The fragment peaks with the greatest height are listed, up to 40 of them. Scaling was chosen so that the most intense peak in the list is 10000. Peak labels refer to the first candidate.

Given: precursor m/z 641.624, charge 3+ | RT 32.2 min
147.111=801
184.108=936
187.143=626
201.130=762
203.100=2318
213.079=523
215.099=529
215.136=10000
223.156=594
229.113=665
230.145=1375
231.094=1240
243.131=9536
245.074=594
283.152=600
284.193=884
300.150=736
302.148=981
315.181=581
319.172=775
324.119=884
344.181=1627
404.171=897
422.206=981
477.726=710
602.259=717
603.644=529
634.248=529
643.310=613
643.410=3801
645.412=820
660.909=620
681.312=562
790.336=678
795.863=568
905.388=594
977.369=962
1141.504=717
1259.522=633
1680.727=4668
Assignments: [(147.111, "y1"), (422.206, "y3"), (1680.727, "y14"), (905.388, "y15++"), (243.131, "b2"), (230.145, "y2-CH4SO"), (634.248, "y5-NH3"), (215.136, "a2"), (203.100, "internal ET-CO"), (231.094, "internal ET")]
Rank 1: LESENETLRAENDQM[Oxidation]K
Chance of being right: 0.90
Chemical formula: C76H127N23O33S; Monoisotopic mass: 1921.8687 Da; Intensity explained: 56%; Bond coverage: 4 of 15; Order not fixed by the main ion series: S3-D13, Q14-M15

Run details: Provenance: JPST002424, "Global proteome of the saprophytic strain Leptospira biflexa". Experimental condition: organism: Leptospira biflexa; strain: serovar Patoc strain Patoc 1 (Paris); fraction: gel section 5. The digesting enzyme was trypsin. The instrument was Q Exactive.